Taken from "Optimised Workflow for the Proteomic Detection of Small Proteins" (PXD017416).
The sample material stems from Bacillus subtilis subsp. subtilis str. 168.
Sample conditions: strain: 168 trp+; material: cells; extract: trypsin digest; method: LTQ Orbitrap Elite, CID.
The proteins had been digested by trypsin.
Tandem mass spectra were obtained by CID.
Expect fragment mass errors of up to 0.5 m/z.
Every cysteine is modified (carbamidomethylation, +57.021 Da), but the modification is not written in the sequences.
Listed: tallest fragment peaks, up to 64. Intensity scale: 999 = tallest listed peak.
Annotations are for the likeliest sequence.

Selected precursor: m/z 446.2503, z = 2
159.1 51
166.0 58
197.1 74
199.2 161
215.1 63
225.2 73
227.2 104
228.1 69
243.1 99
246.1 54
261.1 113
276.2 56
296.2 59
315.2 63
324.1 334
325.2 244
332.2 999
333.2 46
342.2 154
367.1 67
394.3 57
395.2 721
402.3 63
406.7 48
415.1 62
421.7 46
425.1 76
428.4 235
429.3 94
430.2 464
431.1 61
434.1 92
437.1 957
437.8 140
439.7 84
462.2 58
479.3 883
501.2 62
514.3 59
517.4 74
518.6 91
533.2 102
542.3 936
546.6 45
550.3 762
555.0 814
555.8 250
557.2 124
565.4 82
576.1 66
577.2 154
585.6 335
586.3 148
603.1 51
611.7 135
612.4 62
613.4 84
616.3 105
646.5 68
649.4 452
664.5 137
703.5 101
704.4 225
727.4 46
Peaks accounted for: 261.1 y2 +NK, 332.2 y3 +A, 479.3 y4 +F, 550.3 y5 +A, 649.4 y6 +V, 243.1 b2 +EI, 342.2 b3 +V, 315.2 y3-NH3, 462.2 y4-NH3, 533.2 y5-NH3, 225.2 b2-H2O, 324.1 b3-H2O, 395.2 b4-H2O, 542.3 b5-H2O, 613.4 b6-H2O, 727.4 b7-H2O, 215.1 a2, 437.1 precursor-H2O++
Sequences that fit:
1. EIVAFANK 0.99
Formula: C41H66N10O12; Precursor error: -0.1 ppm; Share of listed intensity explained: 55%; Cleavages seen: 5 of 7; Organism: Bacillus subtilis; Observed mass: 890.486 Da; Stretches of unproven order: E1-I2, N7-K8